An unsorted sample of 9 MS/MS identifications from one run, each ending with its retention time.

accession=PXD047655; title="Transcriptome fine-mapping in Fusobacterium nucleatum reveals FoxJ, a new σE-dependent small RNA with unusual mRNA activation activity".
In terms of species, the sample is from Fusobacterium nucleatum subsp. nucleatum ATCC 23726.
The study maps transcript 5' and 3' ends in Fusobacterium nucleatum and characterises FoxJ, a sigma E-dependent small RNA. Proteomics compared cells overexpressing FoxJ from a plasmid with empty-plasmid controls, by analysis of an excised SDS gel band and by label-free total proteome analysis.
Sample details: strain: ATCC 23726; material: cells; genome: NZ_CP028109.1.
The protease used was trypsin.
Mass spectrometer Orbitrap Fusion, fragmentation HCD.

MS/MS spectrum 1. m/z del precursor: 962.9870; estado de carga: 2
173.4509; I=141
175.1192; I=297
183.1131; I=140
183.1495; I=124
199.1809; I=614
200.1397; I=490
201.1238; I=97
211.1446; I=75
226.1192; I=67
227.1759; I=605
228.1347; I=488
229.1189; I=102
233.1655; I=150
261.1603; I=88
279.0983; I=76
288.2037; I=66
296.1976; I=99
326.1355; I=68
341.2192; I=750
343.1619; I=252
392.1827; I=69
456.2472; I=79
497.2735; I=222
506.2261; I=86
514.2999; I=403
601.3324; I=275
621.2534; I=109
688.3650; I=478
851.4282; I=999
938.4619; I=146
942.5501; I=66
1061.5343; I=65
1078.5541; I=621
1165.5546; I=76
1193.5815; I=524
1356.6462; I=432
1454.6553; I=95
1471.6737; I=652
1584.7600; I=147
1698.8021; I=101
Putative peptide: LLNIDYDNIYSSPLER
Conf.: 0.99
Interpreted peaks:
y_1: 175.1192
y_4: 514.2999
y_5: 601.3324
y_6: 688.3650
y_7: 851.4282
y_9: 1078.5541
y_10: 1193.5815
y_11: 1356.6462
y_12: 1471.6737
y_13: 1584.7600
y_14: 1698.8021
b_2: 227.1759
b_3: 341.2192
y_4-NH3: 497.2735
y_9-NH3: 1061.5343
y_12-NH3: 1454.6553
a_2: 199.1809
internal PL-CO: 183.1495
internal LN-CO: 200.1397
internal ID-CO: 201.1238
internal PL: 211.1446
internal LN: 228.1347
internal ID: 229.1189
internal DY: 279.0983
internal NID: 343.1619
internal IDY: 392.1827
internal LNID: 456.2472
internal NIDY: 506.2261
Retention time: 100.5 min

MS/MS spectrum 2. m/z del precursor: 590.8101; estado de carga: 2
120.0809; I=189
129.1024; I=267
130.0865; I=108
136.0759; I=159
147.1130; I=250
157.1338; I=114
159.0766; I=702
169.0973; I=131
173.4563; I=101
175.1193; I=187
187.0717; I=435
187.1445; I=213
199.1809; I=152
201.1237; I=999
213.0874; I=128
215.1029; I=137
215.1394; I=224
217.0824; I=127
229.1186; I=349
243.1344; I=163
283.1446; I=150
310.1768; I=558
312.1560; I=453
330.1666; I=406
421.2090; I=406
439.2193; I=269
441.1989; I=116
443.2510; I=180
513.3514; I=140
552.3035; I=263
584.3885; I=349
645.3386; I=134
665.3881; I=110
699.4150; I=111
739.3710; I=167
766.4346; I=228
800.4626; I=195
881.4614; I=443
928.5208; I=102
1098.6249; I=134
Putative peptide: DAIDTLIEYK
Conf.: 0.99
Interpreted peaks:
y_1: 147.1130
y_2: 310.1768
y_3: 439.2193
y_4: 552.3035
y_5: 665.3881
y_6: 766.4346
y_7: 881.4614
b_2: 187.0717
y_1-H2O: 129.1024
y_1-NH3: 130.0865
y_3-H2O: 421.2090
a_2: 159.0766
internal IDT-H2O: 312.1560
internal IDT: 330.1666
internal IDTL: 443.2510
immonium Y: 136.0759
Retention time: 92.6 min

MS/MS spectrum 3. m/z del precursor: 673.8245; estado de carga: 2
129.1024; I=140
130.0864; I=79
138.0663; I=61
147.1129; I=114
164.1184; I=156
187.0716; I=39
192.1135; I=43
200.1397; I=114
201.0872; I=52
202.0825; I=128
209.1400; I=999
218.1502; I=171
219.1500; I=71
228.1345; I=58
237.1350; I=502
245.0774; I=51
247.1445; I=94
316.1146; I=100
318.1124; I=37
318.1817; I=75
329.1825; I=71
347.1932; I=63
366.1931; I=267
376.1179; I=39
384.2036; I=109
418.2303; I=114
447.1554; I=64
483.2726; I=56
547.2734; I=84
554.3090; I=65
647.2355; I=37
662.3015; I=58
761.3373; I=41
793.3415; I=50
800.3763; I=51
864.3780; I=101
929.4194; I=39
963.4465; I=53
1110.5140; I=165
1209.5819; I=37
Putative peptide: HVFVAMDEAEAK
Conf.: 0.99
Interpreted peaks:
y_1: 147.1129
y_2: 218.1502
y_3: 347.1932
y_4: 418.2303
y_5: 547.2734
y_6: 662.3015
y_7: 793.3415
y_8: 864.3780
y_9: 963.4465
y_10: 1110.5140
y_11: 1209.5819
b_2: 237.1350
b_3: 384.2036
b_4: 483.2726
b_5: 554.3090
b_7: 800.3763
b_8: 929.4194
y_1-H2O: 129.1024
y_1-NH3: 130.0864
y_2-H2O: 200.1397
y_3-H2O: 329.1825
b_3-H2O: 366.1931
a_2: 209.1400
internal EA: 201.0872
internal VF-CO: 219.1500
internal DE: 245.0774
internal VF: 247.1445
internal DEA: 316.1146
internal AMD: 318.1124
internal FVA: 318.1817
internal MDE: 376.1179
internal AMDE: 447.1554
Retention time: 56.5 min

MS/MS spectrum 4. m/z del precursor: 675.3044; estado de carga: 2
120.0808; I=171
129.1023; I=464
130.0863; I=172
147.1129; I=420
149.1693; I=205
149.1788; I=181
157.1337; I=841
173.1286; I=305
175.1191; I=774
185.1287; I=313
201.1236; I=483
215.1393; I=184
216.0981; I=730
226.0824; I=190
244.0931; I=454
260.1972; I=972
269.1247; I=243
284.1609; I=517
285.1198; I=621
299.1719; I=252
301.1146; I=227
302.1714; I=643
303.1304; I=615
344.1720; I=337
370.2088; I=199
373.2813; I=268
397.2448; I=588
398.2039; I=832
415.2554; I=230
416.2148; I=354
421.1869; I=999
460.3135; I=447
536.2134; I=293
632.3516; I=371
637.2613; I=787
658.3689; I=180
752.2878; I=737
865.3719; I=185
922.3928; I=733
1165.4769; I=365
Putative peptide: AINEGIDTDMDR
Conf.: 0.99
Interpreted peaks:
y_1: 175.1191
y_3: 421.1869
y_4: 536.2134
y_5: 637.2613
y_6: 752.2878
y_7: 865.3719
y_8: 922.3928
y_10: 1165.4769
b_2: 185.1287
b_3: 299.1719
a_2: 157.1337
internal NEG: 301.1146
Retention time: 54.2 min

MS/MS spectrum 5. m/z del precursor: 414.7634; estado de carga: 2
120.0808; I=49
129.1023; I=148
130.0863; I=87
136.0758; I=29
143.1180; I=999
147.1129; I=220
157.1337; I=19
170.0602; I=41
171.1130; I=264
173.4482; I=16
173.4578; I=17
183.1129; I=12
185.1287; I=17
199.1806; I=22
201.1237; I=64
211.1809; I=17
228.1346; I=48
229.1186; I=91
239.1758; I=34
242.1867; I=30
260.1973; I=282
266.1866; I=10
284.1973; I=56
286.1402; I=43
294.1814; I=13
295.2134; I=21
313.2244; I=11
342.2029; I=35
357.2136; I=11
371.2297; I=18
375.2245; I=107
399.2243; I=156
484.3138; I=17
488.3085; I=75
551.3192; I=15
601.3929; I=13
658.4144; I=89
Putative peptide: GLGIIDIK
Conf.: 0.99
Interpreted peaks:
y_1: 147.1129
y_2: 260.1973
y_3: 375.2245
y_4: 488.3085
y_5: 601.3929
y_6: 658.4144
b_2: 171.1130
b_3: 228.1346
y_1-H2O: 129.1023
y_1-NH3: 130.0863
y_2-H2O: 242.1867
y_3-H2O: 357.2136
b_6-H2O: 551.3192
a_2: 143.1180
internal ID-CO: 201.1237
internal ID: 229.1186
internal LGI: 284.1973
internal IID: 342.2029
internal GIID: 399.2243
Retention time: 82.9 min

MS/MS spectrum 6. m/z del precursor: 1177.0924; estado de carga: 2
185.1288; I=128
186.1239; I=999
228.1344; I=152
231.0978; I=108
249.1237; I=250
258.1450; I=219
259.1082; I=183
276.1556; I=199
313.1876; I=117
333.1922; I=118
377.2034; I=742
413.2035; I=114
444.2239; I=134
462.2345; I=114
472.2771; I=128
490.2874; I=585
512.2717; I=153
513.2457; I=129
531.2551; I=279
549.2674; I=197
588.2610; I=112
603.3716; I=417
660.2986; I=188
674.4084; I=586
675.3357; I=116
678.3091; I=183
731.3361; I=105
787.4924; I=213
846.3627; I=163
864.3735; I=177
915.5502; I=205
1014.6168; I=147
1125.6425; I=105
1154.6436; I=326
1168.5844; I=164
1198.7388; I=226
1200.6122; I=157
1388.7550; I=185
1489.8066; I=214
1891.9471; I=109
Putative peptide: EFGKSEADTGSTEVQIALLTEK
Conf.: 0.99
Interpreted peaks:
y_2: 276.1556
y_3: 377.2034
y_4: 490.2874
y_5: 603.3716
y_6: 674.4084
y_7: 787.4924
y_8: 915.5502
y_9: 1014.6168
y_13: 1388.7550
y_14: 1489.8066
y_18: 1891.9471
b_4: 462.2345
b_5: 549.2674
b_6: 678.3091
b_8: 864.3735
y_2-H2O: 258.1450
y_4-H2O: 472.2771
y_10-H2O: 1125.6425
b_2-H2O: 259.1082
b_4-H2O: 444.2239
b_5-H2O: 531.2551
b_6-H2O: 660.2986
b_7-H2O: 731.3361
b_8-H2O: 846.3627
a_2: 249.1237
precursor-NH3++: 1168.5844
internal IA: 185.1288
internal GK: 186.1239
internal VQ: 228.1344
internal TE: 231.0978
internal QIA: 313.1876
internal FGK: 333.1922
Retention time: 91.0 min

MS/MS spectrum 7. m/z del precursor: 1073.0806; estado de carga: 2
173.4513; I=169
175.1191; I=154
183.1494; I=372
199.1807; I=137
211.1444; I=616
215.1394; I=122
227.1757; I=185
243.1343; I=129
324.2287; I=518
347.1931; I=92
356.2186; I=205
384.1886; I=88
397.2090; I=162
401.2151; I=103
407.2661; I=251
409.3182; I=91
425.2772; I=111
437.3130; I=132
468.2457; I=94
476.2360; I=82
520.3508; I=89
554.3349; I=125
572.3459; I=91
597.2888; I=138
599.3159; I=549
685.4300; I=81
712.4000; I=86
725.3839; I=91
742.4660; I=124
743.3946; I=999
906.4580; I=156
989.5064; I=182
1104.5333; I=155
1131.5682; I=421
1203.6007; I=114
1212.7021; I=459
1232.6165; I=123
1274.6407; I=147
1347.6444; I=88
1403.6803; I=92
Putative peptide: LPILTFIDTPGAYPGLEAEK
Conf.: 0.99
Interpreted peaks:
y_3: 347.1931
y_4: 476.2360
y_7: 743.3946
y_8: 906.4580
y_11: 1131.5682
y_12: 1232.6165
y_13: 1347.6444
b_2: 211.1444
b_3: 324.2287
b_4: 437.3130
b_6: 685.4300
y_7-H2O: 725.3839
b_5-H2O: 520.3508
a_2: 183.1494
a_4: 409.3182
internal IL-CO: 199.1807
internal LT: 215.1394
internal IL: 227.1757
internal LE: 243.1343
internal PGLE: 397.2090
internal PILT: 425.2772
internal PGLEA: 468.2457
internal PILTF: 572.3459
internal PGLEAE: 597.2888
Retention time: 121.9 min

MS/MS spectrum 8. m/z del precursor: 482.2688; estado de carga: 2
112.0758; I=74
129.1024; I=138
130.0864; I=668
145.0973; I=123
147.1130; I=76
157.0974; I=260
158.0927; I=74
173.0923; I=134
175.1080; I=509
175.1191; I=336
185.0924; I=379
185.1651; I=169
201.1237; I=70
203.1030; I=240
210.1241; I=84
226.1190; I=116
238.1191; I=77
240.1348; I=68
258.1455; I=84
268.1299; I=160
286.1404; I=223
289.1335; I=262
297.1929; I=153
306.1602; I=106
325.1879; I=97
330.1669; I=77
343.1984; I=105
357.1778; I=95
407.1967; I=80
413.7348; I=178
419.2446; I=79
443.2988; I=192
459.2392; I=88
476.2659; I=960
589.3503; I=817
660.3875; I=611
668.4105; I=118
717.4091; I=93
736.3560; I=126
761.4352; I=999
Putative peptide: TTTALGIMR
Conf.: 0.99
Interpreted peaks:
y_1: 175.1191
y_2: 306.1602
y_3: 419.2446
y_4: 476.2659
y_5: 589.3503
y_6: 660.3875
y_7: 761.4352
b_2: 203.1030
y_1-NH3: 158.0927
y_2-NH3: 289.1335
y_4-NH3: 459.2392
b_2-H2O: 185.0924
b_3-H2O: 286.1404
b_4-H2O: 357.1778
a_2: 175.1080
internal TA-CO: 145.0973
internal TA: 173.0923
internal TALG: 343.1984
Retention time: 64.4 min

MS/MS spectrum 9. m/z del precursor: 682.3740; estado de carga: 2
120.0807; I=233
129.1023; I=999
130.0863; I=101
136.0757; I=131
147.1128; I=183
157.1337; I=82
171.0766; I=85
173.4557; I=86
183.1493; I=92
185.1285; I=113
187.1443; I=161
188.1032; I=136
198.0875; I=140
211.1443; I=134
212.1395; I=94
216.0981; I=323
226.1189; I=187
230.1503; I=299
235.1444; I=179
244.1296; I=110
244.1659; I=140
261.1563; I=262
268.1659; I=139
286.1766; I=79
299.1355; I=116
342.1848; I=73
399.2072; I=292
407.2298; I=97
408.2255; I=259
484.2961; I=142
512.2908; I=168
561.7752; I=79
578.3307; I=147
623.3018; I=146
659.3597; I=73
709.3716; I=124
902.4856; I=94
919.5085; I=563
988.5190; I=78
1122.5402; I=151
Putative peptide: NTTKPLMGIFNK
Conf.: 0.99
Interpreted peaks:
y_1: 147.1128
y_2: 261.1563
y_3: 408.2255
y_5: 578.3307
y_6: 709.3716
y_8: 919.5085
b_2: 216.0981
y_1-H2O: 129.1023
y_1-NH3: 130.0863
y_2-NH3: 244.1296
y_8-NH3: 902.4856
b_2-H2O: 198.0875
b_3-H2O: 299.1355
a_2: 188.1032
internal PLM: 342.1848
internal PLMG: 399.2072
internal PLMGI: 512.2908
internal PLMGIF: 659.3597
immonium F: 120.0807
Retention time: 76.5 min